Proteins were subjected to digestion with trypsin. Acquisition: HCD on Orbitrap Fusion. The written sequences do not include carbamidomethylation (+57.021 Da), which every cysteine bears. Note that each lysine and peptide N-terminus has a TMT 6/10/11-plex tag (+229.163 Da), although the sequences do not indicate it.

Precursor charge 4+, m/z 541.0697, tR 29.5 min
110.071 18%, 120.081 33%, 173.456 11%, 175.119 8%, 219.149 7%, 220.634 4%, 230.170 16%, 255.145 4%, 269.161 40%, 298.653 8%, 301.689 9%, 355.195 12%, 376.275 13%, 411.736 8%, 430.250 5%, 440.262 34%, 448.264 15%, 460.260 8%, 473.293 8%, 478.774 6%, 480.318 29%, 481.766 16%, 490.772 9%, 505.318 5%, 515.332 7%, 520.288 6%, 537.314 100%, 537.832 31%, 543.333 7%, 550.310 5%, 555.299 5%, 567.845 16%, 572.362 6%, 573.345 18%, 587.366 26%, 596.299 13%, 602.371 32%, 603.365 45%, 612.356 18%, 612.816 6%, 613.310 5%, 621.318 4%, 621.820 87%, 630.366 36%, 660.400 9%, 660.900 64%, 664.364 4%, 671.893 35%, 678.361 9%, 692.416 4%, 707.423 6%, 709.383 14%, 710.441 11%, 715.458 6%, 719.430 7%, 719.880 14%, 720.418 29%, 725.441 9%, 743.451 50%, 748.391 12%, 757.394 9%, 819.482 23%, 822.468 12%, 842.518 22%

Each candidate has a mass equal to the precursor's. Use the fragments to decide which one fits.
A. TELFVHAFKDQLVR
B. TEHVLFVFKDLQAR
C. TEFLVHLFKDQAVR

Choice A, TELFVHAFKDQLVR. Number of matched b and y ions: 11 for A, 4 for B and 9 for C.

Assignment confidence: 99%
Marked peaks: 175.12 = y1 +R, 515.33 = y4 +QLV, 567.85 = y7 2+ +FKD, 603.37 = y8 2+ +A, 671.89 = y9 2+ +H, 448.26 = y9 3+, 460.26 = b2 +TE, 573.35 = b3 +L, 720.42 = b4 +F, 819.48 = b5 +V, 478.77 = b6 2+ +H, 692.42 = a4, 110.07 = H immonium, 120.08 = F immonium, 230.17 = cleaved tag
Probable second peptide in the scan: DNHLLGTFDLTGIPPAPR (4+), giving 440.26 = y4, 537.31 = y5, 596.30 = b3, 707.42 = y7, 709.38 = b4, 822.47 = b5